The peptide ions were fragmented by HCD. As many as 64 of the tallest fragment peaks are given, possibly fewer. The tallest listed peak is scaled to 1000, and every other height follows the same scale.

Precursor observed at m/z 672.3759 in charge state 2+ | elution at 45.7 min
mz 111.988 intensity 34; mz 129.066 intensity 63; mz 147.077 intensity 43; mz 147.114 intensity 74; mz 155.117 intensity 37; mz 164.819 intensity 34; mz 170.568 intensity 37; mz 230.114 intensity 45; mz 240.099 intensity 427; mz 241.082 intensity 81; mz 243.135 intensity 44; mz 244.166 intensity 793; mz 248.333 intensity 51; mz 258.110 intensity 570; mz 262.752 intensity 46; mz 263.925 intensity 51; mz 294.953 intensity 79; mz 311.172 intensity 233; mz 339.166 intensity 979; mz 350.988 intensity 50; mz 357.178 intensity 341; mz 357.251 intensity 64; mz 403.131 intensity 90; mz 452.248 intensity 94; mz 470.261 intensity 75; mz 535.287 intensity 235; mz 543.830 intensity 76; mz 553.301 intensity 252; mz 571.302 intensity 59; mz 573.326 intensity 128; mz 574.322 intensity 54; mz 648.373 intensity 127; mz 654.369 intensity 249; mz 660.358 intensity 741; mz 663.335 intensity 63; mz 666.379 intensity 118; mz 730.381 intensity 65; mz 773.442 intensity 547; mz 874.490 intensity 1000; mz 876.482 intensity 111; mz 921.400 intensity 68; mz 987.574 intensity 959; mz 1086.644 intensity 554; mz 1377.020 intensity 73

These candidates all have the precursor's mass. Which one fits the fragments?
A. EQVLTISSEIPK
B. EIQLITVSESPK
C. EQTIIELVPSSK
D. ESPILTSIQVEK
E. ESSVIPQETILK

EQVLTISSEIPK, choice A.

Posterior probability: 99%
Peak assignments: 147.114 -> y1; 244.166 -> y2; 357.251 -> y3; 573.326 -> y5; 660.358 -> y6; 773.442 -> y7; 874.490 -> y8; 987.574 -> y9; 1086.644 -> y10; 543.830 -> y10++; 258.110 -> b2; 357.178 -> b3; 470.261 -> b4; 240.099 -> b2-H2O; 241.082 -> b2-NH3; 339.166 -> b3-H2O; 452.248 -> b4-H2O; 553.301 -> b5-H2O; 666.379 -> b6-H2O; 230.114 -> a2; 243.135 -> int EI